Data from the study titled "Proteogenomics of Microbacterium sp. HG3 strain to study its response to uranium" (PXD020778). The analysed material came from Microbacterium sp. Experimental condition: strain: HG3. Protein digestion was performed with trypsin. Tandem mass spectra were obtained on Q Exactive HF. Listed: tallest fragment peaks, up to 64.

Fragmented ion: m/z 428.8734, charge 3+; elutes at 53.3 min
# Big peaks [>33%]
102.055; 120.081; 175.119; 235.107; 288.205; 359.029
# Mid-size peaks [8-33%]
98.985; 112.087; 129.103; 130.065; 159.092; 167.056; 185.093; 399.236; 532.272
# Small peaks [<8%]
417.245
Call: DFRFGEDELR with an M+1 precursor (confidence 90%)
Mods: none; Calculated mass: 1282.5942 Da; Matched intensity: 73%; Backbone bonds with an ion: 4 of 9; Stretches of unproven order: D1-E6
Peak identities: 175.12 y1+, 288.21 y2+, 417.25 y3+, 532.27 y4+, 399.24 y3-H2O+, 235.11 a2+, 102.06 imm(E), 112.09 imm(R-NH3), 120.08 imm(F)